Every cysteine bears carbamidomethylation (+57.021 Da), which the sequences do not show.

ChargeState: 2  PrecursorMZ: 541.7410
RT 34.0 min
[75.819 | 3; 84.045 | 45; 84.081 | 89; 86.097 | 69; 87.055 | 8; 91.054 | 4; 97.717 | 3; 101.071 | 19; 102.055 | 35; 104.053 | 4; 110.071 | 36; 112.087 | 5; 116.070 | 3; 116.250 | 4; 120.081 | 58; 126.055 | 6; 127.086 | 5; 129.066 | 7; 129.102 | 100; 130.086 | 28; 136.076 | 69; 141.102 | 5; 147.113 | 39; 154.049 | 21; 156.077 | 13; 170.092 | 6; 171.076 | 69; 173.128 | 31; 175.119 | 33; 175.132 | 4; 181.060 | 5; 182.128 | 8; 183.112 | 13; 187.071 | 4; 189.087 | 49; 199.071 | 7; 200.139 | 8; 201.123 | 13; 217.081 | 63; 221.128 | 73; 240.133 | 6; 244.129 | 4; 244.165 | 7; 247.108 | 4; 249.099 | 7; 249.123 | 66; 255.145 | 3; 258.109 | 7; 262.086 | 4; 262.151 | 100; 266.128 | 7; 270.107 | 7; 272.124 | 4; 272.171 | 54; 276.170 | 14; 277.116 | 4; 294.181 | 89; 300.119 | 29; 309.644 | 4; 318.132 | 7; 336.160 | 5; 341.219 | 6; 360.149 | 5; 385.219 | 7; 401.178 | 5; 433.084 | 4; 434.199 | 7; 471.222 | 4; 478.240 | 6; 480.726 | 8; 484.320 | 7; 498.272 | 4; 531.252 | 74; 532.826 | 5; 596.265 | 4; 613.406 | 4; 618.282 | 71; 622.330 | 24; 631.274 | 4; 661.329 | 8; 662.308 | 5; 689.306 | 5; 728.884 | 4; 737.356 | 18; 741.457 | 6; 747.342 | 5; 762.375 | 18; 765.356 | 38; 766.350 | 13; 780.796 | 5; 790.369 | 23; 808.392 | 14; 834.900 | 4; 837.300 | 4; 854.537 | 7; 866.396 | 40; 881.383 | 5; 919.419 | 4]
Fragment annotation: 175.119 (y1 +R) | 262.151 (y2 +S) | 434.199 (y4 +GD) | 531.252 (y5 +P) | 266.128 (y5²⁺) | 618.282 (y6 +S) | 309.644 (y6²⁺) | 765.356 (y7 +F) | 866.396 (y8 +T) | 217.081 (b2 +SE) | 318.132 (b3 +T) | 360.149 (y3-NH3) | 747.342 (y7-H2O) | 199.071 (b2-H2O) | 300.119 (b3-H2O) | 631.274 (b6-H2O) | 189.087 (a2) | 270.107 (internal PGD) | 84.045 (immonium E-H2O) | 102.055 (immonium E) | 112.087 (immonium R-NH3) | 120.081 (immonium F)
Candidate sequences:
1) SETFSPGDSR (confidence 0.99)
Chemical formula: C44H67N13O19; Measured neutral mass: 1081.467 Da

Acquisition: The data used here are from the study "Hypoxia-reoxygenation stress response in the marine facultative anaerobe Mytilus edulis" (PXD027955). Origin (species): Mytilus edulis. Recorded for this sample: material: digestive gland mitochondria; extract: phosphoprotein enrichment; treatment: normoxic control. Proteins were digested with trypsin. Instrument: Q Exactive.